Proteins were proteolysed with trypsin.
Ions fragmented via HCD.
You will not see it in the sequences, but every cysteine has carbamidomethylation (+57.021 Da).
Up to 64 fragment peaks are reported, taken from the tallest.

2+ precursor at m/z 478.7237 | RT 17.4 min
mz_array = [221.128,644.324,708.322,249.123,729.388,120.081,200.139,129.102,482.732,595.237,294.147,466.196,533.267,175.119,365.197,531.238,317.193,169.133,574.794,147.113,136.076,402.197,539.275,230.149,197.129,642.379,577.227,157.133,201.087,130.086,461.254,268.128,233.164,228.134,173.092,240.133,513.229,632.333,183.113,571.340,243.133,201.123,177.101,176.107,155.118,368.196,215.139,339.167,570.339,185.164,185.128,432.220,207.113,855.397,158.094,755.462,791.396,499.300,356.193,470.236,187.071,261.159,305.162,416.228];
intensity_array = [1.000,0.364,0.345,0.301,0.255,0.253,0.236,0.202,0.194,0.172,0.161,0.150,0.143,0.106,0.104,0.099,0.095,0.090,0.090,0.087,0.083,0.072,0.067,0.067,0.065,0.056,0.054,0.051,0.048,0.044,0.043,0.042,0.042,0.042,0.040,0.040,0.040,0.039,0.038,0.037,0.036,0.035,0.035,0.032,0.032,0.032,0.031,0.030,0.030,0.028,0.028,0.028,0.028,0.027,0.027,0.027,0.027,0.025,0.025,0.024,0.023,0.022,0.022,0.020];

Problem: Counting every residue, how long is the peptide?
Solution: 8 residues long.

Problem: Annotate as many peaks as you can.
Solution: 147.113 (y1), 294.147 (y2), 466.196 (y4), 595.237 (y5), 708.322 (y6), 855.397 (y7), 249.123 (b2), 129.102 (y1-H2O), 130.086 (y1-NH3), 230.149 (y2-CH4SO), 402.197 (y4-CH4SO), 531.238 (y5-CH4SO), 577.227 (y5-H2O), 644.324 (y6-CH4SO), 791.396 (y7-CH4SO), 221.128 (a2), 187.071 (int. EG), 215.139 (int. LE-CO), 233.164 (int. FL-CO), 243.133 (int. LE), 261.159 (int. FL), 120.081 (immonium F)

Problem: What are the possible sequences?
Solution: TFLEGDM[Oxidation]K (very high, 99%)

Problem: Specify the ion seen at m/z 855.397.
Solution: Identity of m/z 855.397: y7 - the last 7 residues (FLEGDMK), charge 1+.

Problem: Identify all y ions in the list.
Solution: y1, y2, y4, y5, y6 and y7.

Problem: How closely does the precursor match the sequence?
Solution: With a calculated m/z of 478.7233, the error comes to +0.8 ppm.

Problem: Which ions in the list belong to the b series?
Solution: b2.